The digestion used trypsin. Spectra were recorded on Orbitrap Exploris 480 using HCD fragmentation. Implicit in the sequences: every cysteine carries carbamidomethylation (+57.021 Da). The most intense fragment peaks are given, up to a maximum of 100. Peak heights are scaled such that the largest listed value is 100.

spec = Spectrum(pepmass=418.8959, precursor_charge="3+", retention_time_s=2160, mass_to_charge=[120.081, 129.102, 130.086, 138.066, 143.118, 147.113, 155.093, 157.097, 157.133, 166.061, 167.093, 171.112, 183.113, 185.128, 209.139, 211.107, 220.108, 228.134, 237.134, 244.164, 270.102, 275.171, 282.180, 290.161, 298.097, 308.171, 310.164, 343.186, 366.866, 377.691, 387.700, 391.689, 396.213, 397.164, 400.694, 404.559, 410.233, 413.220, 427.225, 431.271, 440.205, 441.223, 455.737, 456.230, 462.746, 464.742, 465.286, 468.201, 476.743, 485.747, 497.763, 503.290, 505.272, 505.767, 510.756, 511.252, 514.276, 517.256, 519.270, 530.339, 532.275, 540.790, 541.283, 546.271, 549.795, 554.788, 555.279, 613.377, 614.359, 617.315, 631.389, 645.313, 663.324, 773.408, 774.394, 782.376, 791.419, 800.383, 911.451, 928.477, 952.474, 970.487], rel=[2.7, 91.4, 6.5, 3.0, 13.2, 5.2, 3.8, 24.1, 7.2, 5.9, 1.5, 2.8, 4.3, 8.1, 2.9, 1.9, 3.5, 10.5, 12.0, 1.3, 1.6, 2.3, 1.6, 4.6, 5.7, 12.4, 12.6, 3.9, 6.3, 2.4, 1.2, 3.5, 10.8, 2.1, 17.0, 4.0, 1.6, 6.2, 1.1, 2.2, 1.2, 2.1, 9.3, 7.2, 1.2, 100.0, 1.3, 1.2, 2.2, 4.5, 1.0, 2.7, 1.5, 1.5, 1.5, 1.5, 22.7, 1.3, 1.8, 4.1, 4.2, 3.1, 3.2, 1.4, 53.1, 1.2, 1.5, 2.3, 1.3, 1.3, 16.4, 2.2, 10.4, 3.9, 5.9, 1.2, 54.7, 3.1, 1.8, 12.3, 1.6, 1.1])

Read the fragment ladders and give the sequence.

The 3+ precursor ion, m/z 418.8959, has neutral mass 1253.666 Da.

We read the y series from the C-terminus, starting from water plus a proton (19.018):
y1 147.113: +128.095 = K
y? 275.171: +128.058 = a gap (could be Q, or A + G, in either order)
y? 431.271: +156.100 = R
y? 530.339: +99.068 = V
y? 631.389: +101.050 = T
y? 791.419: +160.030 = C(+57.02)
y? 928.477: +137.058 = H
MH+ minus the last y ion: 326.20 = an open gap

b ions in order from the N-terminus, measured from a proton (1.007):
b? 157.097: +156.090 = a gap (could be R, or G + V, in either order)
b? 228.134: +71.037 = A

Joining the ladders at b 228.134 and y 928.477: 99.07 = V

The steps fix (156.090 Da)AVHCTVR(128.058 Da)K, where a mass stands for residues that they leave open.

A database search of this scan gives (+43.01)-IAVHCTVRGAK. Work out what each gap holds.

156.090: (+43.01)-I, 156.090 by calculation
128.058: GA, 128.059 by calculation
The peptide's calculated mass is 1253.666 Da.

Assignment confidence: highly likely, 85%
Ion assignments: 129.102 = a1; 130.086 = y1-NH3; 143.118 = AV-CO internal; 147.113 = y1; 157.097 = b1; 171.112 = AV internal; 209.139 = VH-CO internal; 228.134 = b2; 237.134 = VH internal; 270.102 = HC-CO internal; 275.171 = y3; 298.097 = HC internal; 308.171 = AVH internal; 310.164 = y8+++; 343.186 = y9+++; 366.866 = y10+++; 387.700 = y7-NH3++; 396.213 = y7++; 397.164 = VHC internal; 413.220 = prec-NH3+++; 431.271 = y4; 455.737 = y8-H2O++; 456.230 = y8-NH3++; 464.742 = y8++; 468.201 = AVHC internal; 505.272 = y9-H2O++; 505.767 = y9-NH3++; 510.756 = b9-NH3++; 514.276 = y9++; 517.256 = CTVR internal; 519.270 = b9++; 530.339 = y5; 540.790 = y10-H2O++; 541.283 = y10-NH3++; 546.271 = b10-NH3++; 549.795 = y10++; 554.788 = b10++; 613.377 = y6-H2O; 614.359 = y6-NH3; 631.389 = y6; 773.408 = y7-H2O; 774.394 = y7-NH3; 791.419 = y7; 911.451 = y8-NH3; 928.477 = y8